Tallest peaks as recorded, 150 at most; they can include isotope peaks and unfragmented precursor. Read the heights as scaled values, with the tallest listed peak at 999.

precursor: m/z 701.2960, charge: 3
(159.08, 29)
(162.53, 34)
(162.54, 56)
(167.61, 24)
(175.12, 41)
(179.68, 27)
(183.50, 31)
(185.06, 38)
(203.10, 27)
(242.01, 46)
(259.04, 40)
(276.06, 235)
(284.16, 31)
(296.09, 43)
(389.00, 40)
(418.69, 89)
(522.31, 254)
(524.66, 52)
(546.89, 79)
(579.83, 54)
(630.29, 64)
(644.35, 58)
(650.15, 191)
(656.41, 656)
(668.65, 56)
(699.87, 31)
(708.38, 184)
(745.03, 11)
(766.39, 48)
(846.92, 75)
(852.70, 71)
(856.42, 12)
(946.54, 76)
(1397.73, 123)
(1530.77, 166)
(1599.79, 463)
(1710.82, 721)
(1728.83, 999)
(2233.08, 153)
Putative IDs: {"DC(+57.02)ES(+79.97)DQEDTGTKPASLLR": "99%"}
PTMs: carbamidomethylation on C2 and phosphorylation on S4
Molecular formula: C80H133N24O38PS
Calculated monoisotopic mass: 2100.8671 Da
Share of listed intensity explained: 60%
Cleavages seen: 8 of 17
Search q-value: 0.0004
Stretches of unproven order: D1-C2, E3-S4, T9-K12, P13-L17
Fragment matches:
159.08 int(TG)
175.12 y1
276.06 b2
522.31 y10^2+
579.83 y11^2+
644.35 y12^2+
656.41 y6
708.38 y13^2+
1397.73 y13-18
1530.77 y14
1599.79 y15-98
1728.83 y16-98

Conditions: Sample organism: Carassius carassius. Protease: trypsin. The mass spectrometer used for acquisition was Q Exactive.